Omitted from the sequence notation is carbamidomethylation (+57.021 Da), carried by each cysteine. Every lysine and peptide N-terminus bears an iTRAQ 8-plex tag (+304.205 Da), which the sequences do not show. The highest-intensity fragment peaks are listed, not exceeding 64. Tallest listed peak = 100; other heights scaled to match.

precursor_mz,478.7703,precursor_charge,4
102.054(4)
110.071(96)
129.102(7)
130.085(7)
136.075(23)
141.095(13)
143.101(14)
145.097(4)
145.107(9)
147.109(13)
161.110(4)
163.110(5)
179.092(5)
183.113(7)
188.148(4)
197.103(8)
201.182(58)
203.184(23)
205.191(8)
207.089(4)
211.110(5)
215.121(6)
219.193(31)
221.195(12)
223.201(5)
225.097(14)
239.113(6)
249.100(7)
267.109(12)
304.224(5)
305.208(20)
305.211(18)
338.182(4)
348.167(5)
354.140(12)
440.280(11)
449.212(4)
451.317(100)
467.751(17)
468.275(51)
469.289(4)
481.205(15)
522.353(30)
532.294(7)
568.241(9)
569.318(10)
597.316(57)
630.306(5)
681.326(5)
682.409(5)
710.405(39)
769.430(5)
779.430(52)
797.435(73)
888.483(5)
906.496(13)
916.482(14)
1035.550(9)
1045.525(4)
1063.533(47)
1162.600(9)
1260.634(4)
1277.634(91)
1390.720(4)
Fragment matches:
451.317	y1+
522.353	y2+
468.275	b1+
597.316	b2+
710.405	b3+
797.435	b4+
467.751	b5++
1063.533	b6+
1162.600	b7+
1277.634	b8+
1390.720	b9+
779.430	b4-H2O+
916.482	b5-H2O+
1045.525	b6-H2O+
630.306	b8-H2O++
440.280	a1+
569.318	a2+
682.409	a3+
197.103	internal SH-CO
207.089	internal SH-H2O
225.097	internal SH
239.113	internal HE-CO
249.100	internal HE-H2O
267.109	internal HE
338.182	internal LSH
354.140	internal SHE
481.205	internal HEVD
102.054	immonium E
110.071	immonium H
136.075	immonium Y
305.211	cleaved tag
Call: YELSHEVDLAK
Match confidence: 99%
Competing matches: none close
Formula: C72[13C]14H138N20[15N]2O26
Calculated monoisotopic mass: 1911.0563 Da
Intensity explained: 72%
Cleavages seen: 10 of 10
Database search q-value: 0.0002
Organism: Arachis hypogaea
Order taken from the database: none

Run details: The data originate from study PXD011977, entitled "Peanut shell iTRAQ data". Sample species: Arachis hypogaea. Sample details: run type: fraction series; material: shell; extract: high-pH reversed-phase peptide fraction; itraq channels: mixed treatment conditions. Proteolytic enzyme: trypsin. The spectra were recorded on TripleTOF 5600.